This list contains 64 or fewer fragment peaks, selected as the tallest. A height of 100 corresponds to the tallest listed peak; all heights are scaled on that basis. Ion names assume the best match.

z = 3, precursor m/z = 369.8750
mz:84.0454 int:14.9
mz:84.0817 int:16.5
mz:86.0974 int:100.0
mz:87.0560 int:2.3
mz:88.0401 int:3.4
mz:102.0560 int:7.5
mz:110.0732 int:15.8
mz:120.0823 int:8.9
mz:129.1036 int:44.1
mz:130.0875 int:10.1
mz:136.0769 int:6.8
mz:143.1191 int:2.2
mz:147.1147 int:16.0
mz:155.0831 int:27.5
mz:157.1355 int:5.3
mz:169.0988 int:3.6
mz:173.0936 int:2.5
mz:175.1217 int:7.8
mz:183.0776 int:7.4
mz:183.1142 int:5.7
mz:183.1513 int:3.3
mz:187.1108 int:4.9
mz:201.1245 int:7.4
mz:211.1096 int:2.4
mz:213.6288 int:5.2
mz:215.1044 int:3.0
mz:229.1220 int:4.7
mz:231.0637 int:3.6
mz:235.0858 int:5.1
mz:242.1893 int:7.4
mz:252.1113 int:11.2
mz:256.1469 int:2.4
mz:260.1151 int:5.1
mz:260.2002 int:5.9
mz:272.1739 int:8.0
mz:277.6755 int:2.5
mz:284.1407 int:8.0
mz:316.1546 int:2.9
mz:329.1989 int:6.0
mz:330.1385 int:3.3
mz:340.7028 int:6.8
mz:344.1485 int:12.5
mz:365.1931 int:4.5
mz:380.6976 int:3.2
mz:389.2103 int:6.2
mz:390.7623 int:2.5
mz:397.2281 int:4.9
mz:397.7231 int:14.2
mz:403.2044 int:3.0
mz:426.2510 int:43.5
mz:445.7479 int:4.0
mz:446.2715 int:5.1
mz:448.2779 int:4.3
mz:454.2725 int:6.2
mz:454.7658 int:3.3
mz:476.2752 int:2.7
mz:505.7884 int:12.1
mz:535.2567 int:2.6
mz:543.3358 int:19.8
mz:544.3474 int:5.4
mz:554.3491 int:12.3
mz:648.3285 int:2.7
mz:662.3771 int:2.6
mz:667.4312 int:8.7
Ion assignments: 147.1147 y1, 260.2002 y2, 543.3358 y4, 272.1739 y4^2, 340.7028 y5^2, 397.7231 y6^2, 129.1036 y1-H2O, 130.0875 y1-NH3, 242.1893 y2-H2O, 389.2103 y6-NH3^2, 183.0776 b2-H2O, 102.0560 a1, 173.0936 a2, 397.2281 internal PWL, 84.0454 imm. E-H2O, 84.0817 imm. K-NH3, 86.0974 imm. L/I, 87.0560 imm. N, 110.0732 imm. H
Likeliest peptide: EALNHPWLK
Confidence: high
Chemical formula: C52H78N14O13; Calculated mass: 1106.5873 Da; Matched intensity: 51%; Cleavages seen: 5 of 8; Protein match: Peripheral plasma membrane protein CASK (CASK, O14936); Protein positions: 269-277; Protein's organism: Homo sapiens; Precursor neutral mass: 1106.603 Da; Stretches of unproven order: E1-L3, P6-W7

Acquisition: organism=Homo sapiens. Sample details: strain: HK-2; material: cells. Protease: trypsin. Fragmentation by HCD; spectra measured on Q Exactive.